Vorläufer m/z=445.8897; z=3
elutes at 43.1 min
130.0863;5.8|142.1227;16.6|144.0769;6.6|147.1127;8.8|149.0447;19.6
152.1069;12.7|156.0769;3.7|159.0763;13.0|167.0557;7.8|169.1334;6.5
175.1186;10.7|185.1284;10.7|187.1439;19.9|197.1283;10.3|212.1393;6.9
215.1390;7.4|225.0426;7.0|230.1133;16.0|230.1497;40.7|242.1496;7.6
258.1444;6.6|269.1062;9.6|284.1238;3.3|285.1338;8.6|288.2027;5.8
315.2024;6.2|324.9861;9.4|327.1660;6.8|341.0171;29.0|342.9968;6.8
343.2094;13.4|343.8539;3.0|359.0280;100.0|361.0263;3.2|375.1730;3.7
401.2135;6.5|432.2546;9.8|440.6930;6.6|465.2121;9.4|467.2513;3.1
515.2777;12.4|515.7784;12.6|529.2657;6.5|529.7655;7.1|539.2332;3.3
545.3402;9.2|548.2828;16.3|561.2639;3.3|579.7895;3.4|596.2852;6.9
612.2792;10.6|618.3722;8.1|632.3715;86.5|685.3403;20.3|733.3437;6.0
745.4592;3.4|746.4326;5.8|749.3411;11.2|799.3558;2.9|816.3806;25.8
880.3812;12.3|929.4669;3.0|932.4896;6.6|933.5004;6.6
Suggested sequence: LTGAIMHFGNM[Oxidation]K
Probability correct: 30%
Lower-ranked matches: LTGAIMHYGNMK, 10%; anything else, 60%
Neutral mass: 1334.647 Da
Assigned peaks (top candidate):
230.1497: y2-CH4SO
816.3806: y7-CH4SO
685.3403: y6-CH4SO
187.1439: a2
548.2828: y5-CH4SO
880.3812: y7
749.3411: y6
612.2792: y5
197.1283: b2-H2O
465.2121: y4
147.1127: y1
215.1390: b2
529.7655: y10-CH4SO++ 13C
440.6930: y7++
529.2657: y10-CH4SO++
401.2135: y4-CH4SO
130.0863: y1-NH3
375.1730: y6++
561.2639: y10++
929.4669: y8-CH4SO

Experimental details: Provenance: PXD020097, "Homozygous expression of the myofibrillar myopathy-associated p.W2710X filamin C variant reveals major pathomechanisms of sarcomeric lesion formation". The sample was sourced from Mus musculus. Sample details: material: soleus muscle fiber sarcoplasm, laser-microdissected; extract: tryptic digest. Proteins were subjected to digestion with trypsin. The instrument was Q Exactive.